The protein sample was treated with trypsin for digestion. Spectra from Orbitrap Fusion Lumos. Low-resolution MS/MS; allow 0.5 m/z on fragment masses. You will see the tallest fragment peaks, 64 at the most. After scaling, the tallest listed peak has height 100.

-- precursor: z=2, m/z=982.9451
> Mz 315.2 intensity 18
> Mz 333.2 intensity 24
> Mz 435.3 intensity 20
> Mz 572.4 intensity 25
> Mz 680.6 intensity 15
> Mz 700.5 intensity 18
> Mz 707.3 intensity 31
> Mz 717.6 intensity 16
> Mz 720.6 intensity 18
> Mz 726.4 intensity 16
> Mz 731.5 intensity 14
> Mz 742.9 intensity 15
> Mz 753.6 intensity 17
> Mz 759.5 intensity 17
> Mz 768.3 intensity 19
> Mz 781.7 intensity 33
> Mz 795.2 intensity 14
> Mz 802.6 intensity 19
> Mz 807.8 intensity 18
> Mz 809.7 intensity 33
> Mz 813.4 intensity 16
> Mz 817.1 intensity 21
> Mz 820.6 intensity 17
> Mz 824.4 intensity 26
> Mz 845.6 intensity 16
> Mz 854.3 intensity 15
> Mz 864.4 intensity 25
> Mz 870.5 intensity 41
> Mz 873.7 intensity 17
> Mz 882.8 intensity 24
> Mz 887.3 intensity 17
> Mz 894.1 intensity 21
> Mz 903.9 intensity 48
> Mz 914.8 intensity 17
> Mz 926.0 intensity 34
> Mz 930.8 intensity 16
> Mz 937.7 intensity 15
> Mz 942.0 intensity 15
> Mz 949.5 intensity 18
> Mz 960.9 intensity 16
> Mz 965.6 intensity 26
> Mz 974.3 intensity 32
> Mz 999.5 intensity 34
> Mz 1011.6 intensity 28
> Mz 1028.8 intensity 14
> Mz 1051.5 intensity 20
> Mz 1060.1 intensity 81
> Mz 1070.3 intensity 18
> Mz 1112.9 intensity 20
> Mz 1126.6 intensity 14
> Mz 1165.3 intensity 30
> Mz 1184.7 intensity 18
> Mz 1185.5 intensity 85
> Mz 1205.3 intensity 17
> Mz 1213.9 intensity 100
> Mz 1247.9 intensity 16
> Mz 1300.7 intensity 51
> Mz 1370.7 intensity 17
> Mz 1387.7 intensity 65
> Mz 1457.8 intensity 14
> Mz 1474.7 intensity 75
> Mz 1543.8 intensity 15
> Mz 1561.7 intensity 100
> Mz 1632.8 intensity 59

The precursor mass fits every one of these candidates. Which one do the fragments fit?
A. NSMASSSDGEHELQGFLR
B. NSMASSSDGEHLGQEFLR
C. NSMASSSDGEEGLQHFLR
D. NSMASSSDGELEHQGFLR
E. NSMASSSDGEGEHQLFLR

NSMASSSDGEEGLQHFLR (C). Number of matched b and y ions: 13 for A, 13 for B, 17 for C, 13 for D and 14 for E.

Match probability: 99%
Assignments: 315.2: b3-18, 333.2: b3, 435.3: y3, 572.4: y4, 700.5: y5, 781.7: y14^2, 813.4: y6, 817.1: y15^2, 870.5: y7, 926.0: y17^2, 974.3: precursor-18^2, 999.5: y8, 1185.5: y10, 1300.7: y11, 1387.7: y12, 1474.7: y13, 1561.7: y14, 1632.8: y15